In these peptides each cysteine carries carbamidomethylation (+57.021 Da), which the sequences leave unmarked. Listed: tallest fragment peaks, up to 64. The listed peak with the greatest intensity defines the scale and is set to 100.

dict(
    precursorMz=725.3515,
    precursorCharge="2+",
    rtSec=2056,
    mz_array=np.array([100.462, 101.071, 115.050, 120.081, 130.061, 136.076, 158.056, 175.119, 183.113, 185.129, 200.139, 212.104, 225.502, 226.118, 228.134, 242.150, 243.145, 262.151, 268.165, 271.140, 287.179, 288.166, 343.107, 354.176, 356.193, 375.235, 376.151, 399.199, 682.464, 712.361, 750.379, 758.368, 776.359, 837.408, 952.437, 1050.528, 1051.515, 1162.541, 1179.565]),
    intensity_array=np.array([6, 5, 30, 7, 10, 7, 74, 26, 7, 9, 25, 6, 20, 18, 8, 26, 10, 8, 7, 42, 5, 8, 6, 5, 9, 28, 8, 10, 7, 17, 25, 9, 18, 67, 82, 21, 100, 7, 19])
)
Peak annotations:
175.119	y1+ +R
262.151	y2+ +S
375.235	y3+ +I
750.379	y6+ +PYD
837.408	y7+ +S
952.437	y8+ +D
1051.515	y9+ +V
1179.565	y10+ +Q
158.056	b1+ +[+43.0058]-N
271.140	b2+ +I
399.199	b3+ +Q
1162.541	y10-NH3+
130.061	a1+
243.145	a2+
200.139	QV-CO internal
228.134	QV internal
242.150	IQ internal
376.151	PYD internal
101.071	immonium Q
136.076	immonium Y
Assignment: [+43.0058]-NIQVDSPYDISR - probable
PTMs: carbamylation on the N-terminus
Precursor mass error: -0.8 ppm
Bonds covered: 9 of 11
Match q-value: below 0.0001
Order taken from the database: P7-D9

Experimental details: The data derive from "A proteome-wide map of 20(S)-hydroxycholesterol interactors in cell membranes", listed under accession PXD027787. Sample source (organism): Mus musculus. The sample: strain: NIH3T3; material: cell lysate; extract: biotinylated 20(S)-hydroxycholesterol probe pulldown. Peptides were generated by digestion with trypsin. Ion dissociation was performed by HCD.